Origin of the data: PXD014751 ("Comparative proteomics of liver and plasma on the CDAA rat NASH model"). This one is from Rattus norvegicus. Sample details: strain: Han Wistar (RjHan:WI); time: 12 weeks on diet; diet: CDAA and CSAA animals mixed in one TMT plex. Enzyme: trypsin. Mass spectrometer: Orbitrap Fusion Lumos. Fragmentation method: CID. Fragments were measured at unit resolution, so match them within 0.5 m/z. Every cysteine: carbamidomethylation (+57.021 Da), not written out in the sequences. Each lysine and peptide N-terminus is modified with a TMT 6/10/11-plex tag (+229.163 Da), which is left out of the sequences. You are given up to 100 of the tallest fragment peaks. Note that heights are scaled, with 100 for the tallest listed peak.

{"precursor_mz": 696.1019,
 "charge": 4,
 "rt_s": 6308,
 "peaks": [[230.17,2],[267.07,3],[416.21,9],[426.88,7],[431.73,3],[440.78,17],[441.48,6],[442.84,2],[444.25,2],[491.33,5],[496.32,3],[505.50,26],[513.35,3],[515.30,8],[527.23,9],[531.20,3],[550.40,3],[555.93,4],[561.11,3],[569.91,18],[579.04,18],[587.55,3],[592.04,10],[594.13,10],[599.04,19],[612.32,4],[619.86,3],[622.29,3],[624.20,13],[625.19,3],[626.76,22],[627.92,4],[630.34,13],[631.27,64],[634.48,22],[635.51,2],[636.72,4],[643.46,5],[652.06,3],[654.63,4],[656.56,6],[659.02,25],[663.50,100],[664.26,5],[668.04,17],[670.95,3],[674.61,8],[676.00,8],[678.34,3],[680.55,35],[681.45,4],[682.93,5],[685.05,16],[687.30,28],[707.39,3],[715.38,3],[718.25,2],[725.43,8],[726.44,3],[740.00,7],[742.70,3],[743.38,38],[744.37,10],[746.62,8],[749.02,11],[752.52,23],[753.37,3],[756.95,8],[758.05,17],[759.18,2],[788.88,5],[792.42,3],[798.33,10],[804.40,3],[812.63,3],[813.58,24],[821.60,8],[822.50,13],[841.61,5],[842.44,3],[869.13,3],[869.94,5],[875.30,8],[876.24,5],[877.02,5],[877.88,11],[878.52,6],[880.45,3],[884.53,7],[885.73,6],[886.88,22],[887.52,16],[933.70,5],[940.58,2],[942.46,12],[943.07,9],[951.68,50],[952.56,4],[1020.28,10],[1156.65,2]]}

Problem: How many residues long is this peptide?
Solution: It has 20 residues.

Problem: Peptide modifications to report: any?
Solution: No, none.

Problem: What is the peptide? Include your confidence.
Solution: ELGTLHEEETQEGSQKHEEL
Posterior probability: 99%

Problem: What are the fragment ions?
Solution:
y4+: 527.23
y5+: 884.53
y8+: 1156.65
y8++: 579.04
y10++: 707.39
y11++: 758.05
y12++: 822.50
y13++: 886.88
y14++: 951.68
y15++: 1020.28
y15+++: 680.55
b4+: 630.34
b5+: 743.38
b6+: 880.45
b6++: 440.78
b7++: 505.50
b8++: 569.91
b9++: 634.48
b10++: 685.05
b16+++: 752.52
b17+++: 798.33
y14-H2O++: 942.46
b4-H2O+: 612.32
b5-H2O+: 725.43
b11++ or y11-H2O++: 749.02
b12++ or y12-H2O++: 813.58
b5-H2O+ isotope: 726.44
b5+ isotope: 744.37